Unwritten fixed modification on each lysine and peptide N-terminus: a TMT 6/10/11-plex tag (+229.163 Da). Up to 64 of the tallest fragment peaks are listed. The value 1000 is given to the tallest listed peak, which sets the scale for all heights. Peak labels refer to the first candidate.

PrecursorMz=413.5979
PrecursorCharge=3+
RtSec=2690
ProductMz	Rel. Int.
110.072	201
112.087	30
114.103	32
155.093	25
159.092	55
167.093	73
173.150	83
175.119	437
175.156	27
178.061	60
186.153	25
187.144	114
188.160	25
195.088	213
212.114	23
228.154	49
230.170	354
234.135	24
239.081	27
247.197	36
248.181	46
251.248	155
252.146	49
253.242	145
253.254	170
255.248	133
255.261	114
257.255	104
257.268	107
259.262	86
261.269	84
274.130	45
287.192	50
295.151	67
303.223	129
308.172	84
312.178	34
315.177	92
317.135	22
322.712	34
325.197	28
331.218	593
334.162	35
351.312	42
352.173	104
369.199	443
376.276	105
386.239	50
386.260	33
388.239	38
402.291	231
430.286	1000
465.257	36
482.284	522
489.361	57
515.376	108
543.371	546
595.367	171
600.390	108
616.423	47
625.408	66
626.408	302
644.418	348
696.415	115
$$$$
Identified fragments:
mz,ion
175.119,y(1) +R
312.178,y(2) +H
369.199,y(3) +G
482.284,y(4) +L
595.367,y(5) +I
696.415,y(6) +T
331.218,b(1) +T
430.286,b(2) +V
543.371,b(3) +I
644.418,b(4) +T
295.151,y(2)-NH3
352.173,y(3)-NH3
465.257,y(4)-NH3
626.408,b(4)-H2O
303.223,a(1)
402.291,a(2)
515.376,a(3)
616.423,a(4)
167.093,int. GH-CO
195.088,int. GH
308.172,int. LGH
110.072,immonium H
112.087,immonium R-NH3
230.170,whole tag
Likeliest peptide: TVITILGHR, almost certain, 99%
Precursor error: +0.7 ppm; Share of listed intensity explained: 70%; Cleavages seen: 8 of 8; Observed mass: 1237.772 Da

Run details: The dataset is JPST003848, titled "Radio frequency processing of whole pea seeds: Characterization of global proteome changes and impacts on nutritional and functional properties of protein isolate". Material from Lathyrus oleraceus subsp. oleraceus was analysed. Conditions of this sample: material: seed protein isolate. The protease here was trypsin. Data acquired on Q Exactive.